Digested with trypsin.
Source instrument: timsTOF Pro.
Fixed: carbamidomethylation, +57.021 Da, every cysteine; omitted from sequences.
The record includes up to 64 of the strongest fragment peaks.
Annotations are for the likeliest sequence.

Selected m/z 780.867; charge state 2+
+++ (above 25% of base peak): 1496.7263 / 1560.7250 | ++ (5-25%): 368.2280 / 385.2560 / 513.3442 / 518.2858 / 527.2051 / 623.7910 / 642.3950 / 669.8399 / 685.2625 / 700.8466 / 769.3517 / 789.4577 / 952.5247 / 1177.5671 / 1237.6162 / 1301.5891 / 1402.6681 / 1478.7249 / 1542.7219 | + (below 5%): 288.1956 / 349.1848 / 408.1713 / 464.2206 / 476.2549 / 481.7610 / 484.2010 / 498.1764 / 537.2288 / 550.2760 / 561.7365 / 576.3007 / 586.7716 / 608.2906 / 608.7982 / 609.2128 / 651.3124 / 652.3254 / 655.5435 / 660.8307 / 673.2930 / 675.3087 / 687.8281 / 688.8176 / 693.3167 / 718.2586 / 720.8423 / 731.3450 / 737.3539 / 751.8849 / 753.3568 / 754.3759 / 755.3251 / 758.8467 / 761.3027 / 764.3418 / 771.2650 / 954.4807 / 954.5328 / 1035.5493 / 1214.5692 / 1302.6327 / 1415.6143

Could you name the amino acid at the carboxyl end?
R = arginine.

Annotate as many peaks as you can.
368.23 = y3-NH3, 385.26 = y3, 513.34 = y4, 518.29 = y8-CH4SO^2, 550.28 = y8^2, 609.21 = b6, 642.40 = y5, 651.31 = y10^2, 693.32 = y11-NH3^2, 737.35 = y12^2, 789.46 = y6, 952.52 = y7, 1214.57 = y9, 1237.62 = y10-CH4SO, 1402.67 = y11, 1560.73 = prec

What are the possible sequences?
SATSDM(ox)YFEKPIR 99%

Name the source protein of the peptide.
Uncharacterized protein LOC109081328 isoform X1 (LOC109081328, A0A9R0AKB9, Cyprinus carpio), residues 253 to 265 (not unique: other genes encoding it, 1).

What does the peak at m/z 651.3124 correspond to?
m/z 651.3124 is due to y10^2, that is, the last 10 residues (SDMYFEKPIR), charge 2+.

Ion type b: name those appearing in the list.
b6.